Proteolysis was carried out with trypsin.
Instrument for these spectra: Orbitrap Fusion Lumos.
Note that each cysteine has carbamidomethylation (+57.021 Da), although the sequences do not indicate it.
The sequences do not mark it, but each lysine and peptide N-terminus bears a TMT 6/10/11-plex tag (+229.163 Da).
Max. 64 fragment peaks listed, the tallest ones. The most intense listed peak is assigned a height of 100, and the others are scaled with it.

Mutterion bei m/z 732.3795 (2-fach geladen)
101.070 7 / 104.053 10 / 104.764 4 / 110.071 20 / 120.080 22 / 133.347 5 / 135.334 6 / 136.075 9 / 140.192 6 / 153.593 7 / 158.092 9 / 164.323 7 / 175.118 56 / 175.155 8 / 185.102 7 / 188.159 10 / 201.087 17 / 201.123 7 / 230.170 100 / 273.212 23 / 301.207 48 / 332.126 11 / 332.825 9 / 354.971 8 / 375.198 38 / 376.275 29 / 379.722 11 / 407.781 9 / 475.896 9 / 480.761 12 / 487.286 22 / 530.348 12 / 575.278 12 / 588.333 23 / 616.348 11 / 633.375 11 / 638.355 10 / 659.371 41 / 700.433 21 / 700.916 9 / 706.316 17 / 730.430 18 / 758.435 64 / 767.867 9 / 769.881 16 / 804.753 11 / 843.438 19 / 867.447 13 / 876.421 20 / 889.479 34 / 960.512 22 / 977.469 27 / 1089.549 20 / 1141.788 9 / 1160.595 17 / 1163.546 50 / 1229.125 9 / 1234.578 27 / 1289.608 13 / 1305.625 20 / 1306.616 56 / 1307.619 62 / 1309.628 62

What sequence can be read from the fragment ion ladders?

The precursor has m/z 732.3795 and charge 2+, which gives a neutral mass of 1462.744 Da.

y ions read from the C-terminal end; the starting point is water plus a proton (19.018):
y1 175.118: +156.100 = R
y3 375.198: +200.080 = maybe A + E; order not shown
y5 575.278: +200.080 = maybe A + E; order not shown
y6 706.316: +131.038 = M
y8 876.421: +170.105 = maybe A + V, or G + L/I; order not shown
y9 977.469: +101.048 = T
y10 1163.546: +186.077 = W
From the final y ion to the whole peptide (MH+): 300.21 = A with the terminal +229.16

For the b series, read from the N-terminus and start from a proton (1.007):
b1 301.207: +300.200 = A with the terminal +229.16
b2 487.286: +186.079 = W
b3 588.333: +101.047 = T
b4 659.371: +71.038 = A
b5 758.435: +99.064 = V
b6 889.479: +131.044 = M
b7 960.512: +71.033 = A
b8 1089.549: +129.037 = E
b9 1160.595: +71.046 = A
Interval from the last b ion to the full peptide (MH+ less H2O): 285.15 = maybe E + R, or V + W; order not shown

b 1160.595 plus y 175.118 differs from the neutral mass plus two protons by 129.05 = E

Assigned peptide AWTAVMAEAER, theoretical mass 1462.744 Da.

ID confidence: 0.99
Ions assigned:
- tag ion, 230.17
- b5+, 758.44
- y1+, 175.12
- y10+, 1163.55
- b1+, 301.21
- b4+, 659.37
- y3+, 375.20
- b6+, 889.48
- y9+, 977.47
- a1+, 273.21
- b3+, 588.33
- b7+, 960.51
- b2+, 487.29
- b8+, 1089.55
- y8+, 876.42
- AE internal, 201.09
- b9+, 1160.60
- y6+, 706.32
- y5+, 575.28
- MAE internal, 332.13
- M immonium, 104.05
- y1-NH3+, 158.09